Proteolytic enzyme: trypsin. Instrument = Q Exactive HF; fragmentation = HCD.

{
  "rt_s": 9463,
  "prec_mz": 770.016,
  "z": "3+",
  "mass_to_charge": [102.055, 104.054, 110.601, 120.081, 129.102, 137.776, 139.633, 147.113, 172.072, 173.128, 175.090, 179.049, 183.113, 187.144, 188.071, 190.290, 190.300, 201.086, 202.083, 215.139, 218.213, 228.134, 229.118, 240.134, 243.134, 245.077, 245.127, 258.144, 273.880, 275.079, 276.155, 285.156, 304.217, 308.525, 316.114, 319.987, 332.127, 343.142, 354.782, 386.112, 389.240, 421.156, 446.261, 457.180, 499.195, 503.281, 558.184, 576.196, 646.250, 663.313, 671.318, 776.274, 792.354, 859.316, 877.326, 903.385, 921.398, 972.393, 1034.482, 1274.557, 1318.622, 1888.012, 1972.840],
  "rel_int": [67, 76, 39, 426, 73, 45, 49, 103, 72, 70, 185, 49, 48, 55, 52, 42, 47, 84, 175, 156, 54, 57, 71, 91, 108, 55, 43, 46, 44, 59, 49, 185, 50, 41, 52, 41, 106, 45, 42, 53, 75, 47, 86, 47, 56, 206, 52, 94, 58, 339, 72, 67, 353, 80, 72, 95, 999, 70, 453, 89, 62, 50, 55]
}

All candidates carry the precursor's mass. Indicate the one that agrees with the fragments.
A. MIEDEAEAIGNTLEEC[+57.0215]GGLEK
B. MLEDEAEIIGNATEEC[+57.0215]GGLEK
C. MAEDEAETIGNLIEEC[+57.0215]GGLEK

Pick C, MAEDEAETIGNLIEEC[+57.0215]GGLEK.

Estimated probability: 99%
Identified fragments:
| m/z | ion |
|---|---|
| 921.40 | y8 |
| 1034.48 | y9 |
| 792.35 | y7 |
| 663.31 | y6 |
| 503.28 | y5 |
| 285.16 | IGN internal |
| 175.09 | a2 |
| 215.14 | TI internal |
| 243.13 | IE internal |
| 332.13 | b3 |
| 147.11 | y1 |
| 903.39 | y8-H2O |
| 576.20 | b5 |
| 1274.56 | b12 |
| 446.26 | y4 |
| 201.09 | AE internal |
| 859.32 | b8-H2O |
| 104.05 | M immonium |
| 389.24 | y3 |
| 129.10 | y1-H2O |
| 877.33 | b8 |
| 172.07 | GN internal |
| 972.39 | b9-H2O |
| 102.06 | E immonium |
| 776.27 | b7 |
| 1318.62 | y12 |
| 275.08 | C[+57.0215]GG internal |
| 228.13 | NL internal |
| 187.14 | TI-CO internal |
| 245.08 | ED internal |
| 558.18 | b5-H2O |
| 316.11 | AED internal |
| 276.16 | y2 |
| 258.14 | y2-H2O |